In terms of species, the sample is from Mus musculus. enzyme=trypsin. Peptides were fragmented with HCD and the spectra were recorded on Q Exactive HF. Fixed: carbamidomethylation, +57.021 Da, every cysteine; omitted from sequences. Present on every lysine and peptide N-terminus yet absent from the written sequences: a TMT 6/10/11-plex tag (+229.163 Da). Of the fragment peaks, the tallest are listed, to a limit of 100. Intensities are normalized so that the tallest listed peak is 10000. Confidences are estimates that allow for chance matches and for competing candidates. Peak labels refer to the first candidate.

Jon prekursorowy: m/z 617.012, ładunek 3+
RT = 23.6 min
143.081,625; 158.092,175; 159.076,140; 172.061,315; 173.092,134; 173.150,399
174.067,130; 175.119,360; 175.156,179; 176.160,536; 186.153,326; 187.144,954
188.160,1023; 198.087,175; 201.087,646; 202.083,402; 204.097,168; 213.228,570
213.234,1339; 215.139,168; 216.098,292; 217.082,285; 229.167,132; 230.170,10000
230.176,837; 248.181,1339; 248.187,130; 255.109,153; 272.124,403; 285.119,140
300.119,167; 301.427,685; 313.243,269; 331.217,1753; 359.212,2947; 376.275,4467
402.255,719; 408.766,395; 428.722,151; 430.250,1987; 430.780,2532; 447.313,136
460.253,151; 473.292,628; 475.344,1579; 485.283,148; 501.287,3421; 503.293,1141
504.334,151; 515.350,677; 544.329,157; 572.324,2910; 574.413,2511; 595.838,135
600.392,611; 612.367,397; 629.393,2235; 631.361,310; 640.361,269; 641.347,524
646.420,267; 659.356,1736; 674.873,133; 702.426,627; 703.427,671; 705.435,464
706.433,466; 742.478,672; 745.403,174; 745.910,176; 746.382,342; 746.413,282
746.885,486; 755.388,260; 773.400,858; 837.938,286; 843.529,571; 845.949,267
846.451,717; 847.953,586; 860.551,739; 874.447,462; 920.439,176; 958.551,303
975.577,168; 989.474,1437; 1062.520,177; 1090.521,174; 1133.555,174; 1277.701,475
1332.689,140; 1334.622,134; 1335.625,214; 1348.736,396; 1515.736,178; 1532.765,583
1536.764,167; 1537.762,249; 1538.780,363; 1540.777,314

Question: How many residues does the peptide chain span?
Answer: 13 residues long.

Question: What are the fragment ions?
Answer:
* 143.081 = internal AA
* 159.076 = internal AS
* 187.144 = internal TL-28
* 198.087 = internal NT-18
* 202.083 = internal SN
* 215.139 = internal TL
* 216.098 = internal NT
* 217.082 = internal TN(deam)
* 230.170 = whole tag
* 331.217 = a(1)
* 359.212 = b(1)
* 376.275 = y(1)
* 402.255 = a(2)
* 430.250 = b(2)
* 430.780 = y(5)(2+)
* 473.292 = a(3)
* 485.283 = internal TLNR
* 501.287 = b(3)
* 515.350 = y(2)-17
* 544.329 = a(4)
* 572.324 = b(4)
* 595.838 = y(8)(2+)
* 629.393 = y(3)-17
* 631.361 = a(5)
* 641.347 = b(5)-18
* 646.420 = y(3)
* 659.356 = b(5)
* 674.873 = y(10)(2+)
* 742.478 = y(4)-17
* 745.403 = a(6)
* 745.910 = y(12)(2+)
* 746.413 = y(12)(2+)+i
* 755.388 = b(6)-18
* 773.400 = b(6)
* 843.529 = y(5)-17
* 846.451 = a(7)
* 860.551 = y(5)
* 874.447 = b(7)
* 958.551 = y(6)-17
* 975.577 = y(6)
* 989.474 = b(8)
* 1062.520 = a(9)
* 1090.521 = b(9)
* 1277.701 = y(9)
* 1348.736 = y(10)

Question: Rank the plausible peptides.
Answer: EAAASNTN(deam)TLNRK, probability 99%

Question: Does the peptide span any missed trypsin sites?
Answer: Missed after R12; count 1.

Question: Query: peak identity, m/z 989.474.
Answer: m/z 989.474 is due to b(8), that is, the first 8 residues (EAAASNTN), charge 1+.

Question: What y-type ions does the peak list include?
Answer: y1, y3, y5, y6, y8, y9, y10 and y12.